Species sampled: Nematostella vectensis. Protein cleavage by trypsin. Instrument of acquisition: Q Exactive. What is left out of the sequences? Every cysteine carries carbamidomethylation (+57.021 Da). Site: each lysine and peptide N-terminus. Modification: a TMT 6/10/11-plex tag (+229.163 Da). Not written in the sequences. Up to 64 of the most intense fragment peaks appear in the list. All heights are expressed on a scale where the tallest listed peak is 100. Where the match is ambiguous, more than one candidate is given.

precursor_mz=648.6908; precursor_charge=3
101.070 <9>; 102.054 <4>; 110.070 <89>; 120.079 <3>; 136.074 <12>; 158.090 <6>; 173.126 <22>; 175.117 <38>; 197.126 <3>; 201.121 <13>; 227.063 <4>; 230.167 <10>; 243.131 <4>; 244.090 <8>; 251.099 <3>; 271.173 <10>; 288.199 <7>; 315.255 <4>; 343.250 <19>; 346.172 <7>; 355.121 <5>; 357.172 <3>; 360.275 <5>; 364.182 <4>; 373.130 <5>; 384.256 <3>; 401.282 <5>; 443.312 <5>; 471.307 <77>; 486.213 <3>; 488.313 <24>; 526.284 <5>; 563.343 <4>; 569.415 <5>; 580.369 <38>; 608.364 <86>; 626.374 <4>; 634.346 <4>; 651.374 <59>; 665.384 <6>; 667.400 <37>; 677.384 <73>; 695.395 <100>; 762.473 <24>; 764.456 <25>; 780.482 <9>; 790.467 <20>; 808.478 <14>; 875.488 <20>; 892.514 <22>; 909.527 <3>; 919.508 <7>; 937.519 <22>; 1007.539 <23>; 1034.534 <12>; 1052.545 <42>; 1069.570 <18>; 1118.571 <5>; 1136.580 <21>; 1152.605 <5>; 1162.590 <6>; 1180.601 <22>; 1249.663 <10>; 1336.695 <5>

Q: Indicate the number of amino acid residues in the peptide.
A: It contains 14 residues.

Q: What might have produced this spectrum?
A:
* LQHSLEDQIYSILR | very high, 99%

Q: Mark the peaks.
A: 175.117 y1 | 288.199 y2 | 401.282 y3 | 488.313 y4 | 651.374 y5 | 764.456 y6 | 892.514 y7 | 1007.539 y8 | 1136.580 y9 | 1249.663 y10 | 1336.695 y11 | 343.250 b1 | 471.307 b2 | 608.364 b3 | 695.395 b4 | 808.478 b5 | 937.519 b6 | 1052.545 b7 | 1180.601 b8 | 158.090 y1-17 | 271.173 y2-17 | 384.256 y3-17 | 634.346 y5-17 | 875.488 y7-17 | 1118.571 y9-18 | 677.384 b4-18 | 790.467 b5-18 | 919.508 b6-18 | 1034.534 b7-18 | 1162.590 b8-18 | 315.255 a1 | 443.312 a2 | 580.369 a3 | 667.400 a4 | 780.482 a5 | 909.527 a6 | 1152.605 a8 | 173.126 internal SL-28 | 201.121 internal SL | 243.131 internal LE | 244.090 internal DQ | 251.099 internal YS | 346.172 internal IYS-18 | 355.121 internal EDQ-18 | 357.172 internal DQI | 364.182 internal IYS | 373.130 internal EDQ | 486.213 internal LEDQ | 101.070 Q immonium | 102.054 E immonium | 110.070 H immonium | 136.074 Y immonium | 230.167 whole tag

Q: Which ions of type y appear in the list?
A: y1, y2, y3, y4, y5, y6, y7, y8, y9, y10 and y11.

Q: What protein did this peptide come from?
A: Nonsense-mediated mRNA decay factor SMG8 (NEMVEDRAFT_v1g208840, A7S9H8), residues 242 to 255; it is shared, with other genes numbering 1.

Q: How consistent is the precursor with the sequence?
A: The expected m/z is 648.6966, making the error -8.9 ppm.

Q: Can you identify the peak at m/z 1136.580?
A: m/z 1136.580 is assigned as y9, that is, the last 9 residues (EDQIYSILR), charge 1+.